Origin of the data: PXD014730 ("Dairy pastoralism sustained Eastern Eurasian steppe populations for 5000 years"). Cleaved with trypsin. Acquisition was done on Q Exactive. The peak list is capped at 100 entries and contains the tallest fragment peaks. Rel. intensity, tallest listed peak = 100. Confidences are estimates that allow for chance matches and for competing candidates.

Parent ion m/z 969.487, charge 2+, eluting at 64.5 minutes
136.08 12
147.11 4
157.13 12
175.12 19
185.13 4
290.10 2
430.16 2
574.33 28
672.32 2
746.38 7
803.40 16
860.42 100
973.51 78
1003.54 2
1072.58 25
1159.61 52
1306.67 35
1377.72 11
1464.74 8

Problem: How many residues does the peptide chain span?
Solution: Its length is 21 residues.

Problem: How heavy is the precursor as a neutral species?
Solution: Neutral mass = 2 × (m/z − 1.00728) = 1936.959 Da.

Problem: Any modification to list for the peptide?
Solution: No.

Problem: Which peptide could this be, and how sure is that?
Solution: AISSSDAFSVIGGGDSAAAVR (confident)

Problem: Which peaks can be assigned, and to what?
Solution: 860.42 is y10 | 973.51 is y11 | 1159.61 is y13 | 1306.67 is y14 | 574.33 is y6 | 1072.58 is y12 | 175.12 is y1 | 803.40 is y9 | 157.13 is a2 | 1377.72 is y15 | 746.38 is y8 | 185.13 is b2 | 290.10 is int SSD

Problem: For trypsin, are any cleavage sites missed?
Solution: Zero.

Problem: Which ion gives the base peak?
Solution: For m/z 860.42, the assignment is y10: the last 10 residues (GGGDSAAAVR), charge 1+.